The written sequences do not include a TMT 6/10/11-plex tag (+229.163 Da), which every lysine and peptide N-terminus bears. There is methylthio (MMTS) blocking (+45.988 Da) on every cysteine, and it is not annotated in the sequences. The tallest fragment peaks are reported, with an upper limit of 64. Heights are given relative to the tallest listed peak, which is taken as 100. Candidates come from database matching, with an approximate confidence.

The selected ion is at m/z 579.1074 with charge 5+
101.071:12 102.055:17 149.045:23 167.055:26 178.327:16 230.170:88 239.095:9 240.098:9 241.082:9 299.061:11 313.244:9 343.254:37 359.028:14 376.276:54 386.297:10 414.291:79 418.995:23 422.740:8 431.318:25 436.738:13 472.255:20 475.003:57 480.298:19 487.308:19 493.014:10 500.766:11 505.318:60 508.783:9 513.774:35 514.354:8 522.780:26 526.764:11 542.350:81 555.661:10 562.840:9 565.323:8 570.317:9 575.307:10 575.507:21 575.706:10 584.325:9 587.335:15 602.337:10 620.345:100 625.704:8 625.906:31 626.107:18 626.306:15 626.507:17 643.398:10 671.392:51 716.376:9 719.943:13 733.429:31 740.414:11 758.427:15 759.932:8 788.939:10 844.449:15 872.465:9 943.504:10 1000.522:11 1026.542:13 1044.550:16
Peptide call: LAQESTMDVEN(-nh3)DKQQLDEK, outside chance, 35%; alternatively LAQESTMDVENDKQ(-nh3)QLDEK, outside chance, 25%; alternatively LAQESTMDVENDKQQ(-nh3)LDEK, outside chance, 15%
Neutral mass: 2890.501 Da
Labelled peaks (top candidate): 376.276 is y1 | 505.318 is y2 | 620.345 is y3 | 733.429 is y4 | 844.449 is y10^2 | 343.254 is b1 | 414.291 is b2 | 542.350 is b3 | 671.392 is b4 | 758.427 is b5 | 487.308 is y2-18 | 602.337 is y3-18 | 740.414 is b5-18 | 386.297 is a2 | 514.354 is a3 | 643.398 is a4 | 575.507 is p-18^5 | 101.071 is imm Q | 102.055 is imm E | 230.170 is intact tag | 575.706 is p-18^5 isotope

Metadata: Taxonomy: Mus musculus. The sample: strain: C57BL/6J; material: quadriceps muscle; extract: TiO2 phosphopeptide enrichment (acetyl-lysine flow-through); sex: male; mixed groups: young, aged, aged + Corylin, pooled reference. Proteolysis was carried out with trypsin. Which instrument? Orbitrap Fusion Lumos.